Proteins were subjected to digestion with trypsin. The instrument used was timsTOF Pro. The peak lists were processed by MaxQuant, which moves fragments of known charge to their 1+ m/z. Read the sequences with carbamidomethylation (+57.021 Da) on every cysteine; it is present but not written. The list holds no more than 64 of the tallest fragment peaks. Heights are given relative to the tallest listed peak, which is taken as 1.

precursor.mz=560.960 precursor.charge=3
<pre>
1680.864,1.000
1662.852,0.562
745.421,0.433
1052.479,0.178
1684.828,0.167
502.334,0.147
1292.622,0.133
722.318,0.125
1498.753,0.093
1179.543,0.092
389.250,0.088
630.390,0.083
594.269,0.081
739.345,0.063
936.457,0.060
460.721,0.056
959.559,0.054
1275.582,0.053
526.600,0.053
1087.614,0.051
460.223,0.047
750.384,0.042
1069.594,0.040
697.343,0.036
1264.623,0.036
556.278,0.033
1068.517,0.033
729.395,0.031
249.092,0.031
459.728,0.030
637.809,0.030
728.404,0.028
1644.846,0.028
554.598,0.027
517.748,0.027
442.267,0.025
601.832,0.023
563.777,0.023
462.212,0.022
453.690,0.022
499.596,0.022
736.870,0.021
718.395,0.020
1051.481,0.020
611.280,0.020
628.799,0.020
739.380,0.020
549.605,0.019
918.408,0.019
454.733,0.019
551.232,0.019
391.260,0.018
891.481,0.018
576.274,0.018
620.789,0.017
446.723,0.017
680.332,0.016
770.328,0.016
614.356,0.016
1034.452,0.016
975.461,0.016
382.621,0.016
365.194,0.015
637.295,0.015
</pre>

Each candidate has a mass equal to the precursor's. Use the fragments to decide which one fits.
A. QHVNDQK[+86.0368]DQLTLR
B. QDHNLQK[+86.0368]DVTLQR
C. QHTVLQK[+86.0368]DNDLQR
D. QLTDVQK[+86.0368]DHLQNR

Answer: A
Matched b and y ions stand at 15 for A, 0 for B, 0 for C and 0 for D.

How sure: probable, 90%
Assigned peaks: precursor at 1680.864, y_6 at 745.421, y_4 at 502.334, b_10 at 1292.622, b_6 at 722.318, b_9 at 1179.543, y_3 at 389.250, y_5 at 630.390, b_5 at 594.269, b_7 at 936.457, y_7 at 959.559, b_10-NH3 at 1275.582, y_8 at 1087.614, b_7-NH3^2+ at 460.223, y_8-H2O at 1069.594, b_11^2+ at 697.343, a_10 at 1264.623, b_7-H2O^2+ at 459.728, b_10-H2O^2+ at 637.809, y_6-NH3 at 728.404, y_9^2+ at 601.832, b_4-NH3 at 462.212, b_8 at 1051.481, b_8-NH3 at 1034.452, b_3 at 365.194